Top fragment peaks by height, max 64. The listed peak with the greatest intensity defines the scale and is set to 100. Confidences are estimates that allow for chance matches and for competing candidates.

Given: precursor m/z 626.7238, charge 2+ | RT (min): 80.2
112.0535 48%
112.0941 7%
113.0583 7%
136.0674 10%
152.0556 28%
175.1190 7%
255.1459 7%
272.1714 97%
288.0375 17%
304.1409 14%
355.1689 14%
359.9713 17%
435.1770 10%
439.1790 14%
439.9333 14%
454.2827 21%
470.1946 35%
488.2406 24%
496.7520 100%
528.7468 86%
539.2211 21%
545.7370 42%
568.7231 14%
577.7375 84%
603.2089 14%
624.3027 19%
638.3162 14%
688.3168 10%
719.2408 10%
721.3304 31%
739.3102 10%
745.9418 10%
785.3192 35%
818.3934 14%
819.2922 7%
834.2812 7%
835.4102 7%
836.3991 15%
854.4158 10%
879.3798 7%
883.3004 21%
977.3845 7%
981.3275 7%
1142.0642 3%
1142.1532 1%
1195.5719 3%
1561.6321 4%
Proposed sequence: RM[Oxidation]DDS[Phospho]LS[Phospho]PR, probability 0.99
Mods: oxidation on M2, phosphorylation on S5 and phosphorylation on S7
Calculated mass: 1251.4356 Da
Precursor error: -2.1 ppm
Bonds covered: 5 of 8
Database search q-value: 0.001
Residues whose order the peaks leave open: R1-M2, S5-S7
Assigned peaks: 175.12 y1; 255.15 y2-NH3; 272.17 y2; 304.14 b2; 355.17 b3-CH4SO; 454.28 y4-H3PO4; 577.74 parent-H3PO4²⁺; 603.21 b5-H3PO4; 719.24 y5; 834.28 y6; 883.30 b7-H3PO4

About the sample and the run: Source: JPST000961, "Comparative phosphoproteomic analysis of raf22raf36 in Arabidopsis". The sample was sourced from Arabidopsis thaliana. Cleavage enzyme: trypsin. The mass spectrometer used for acquisition was TripleTOF 5600.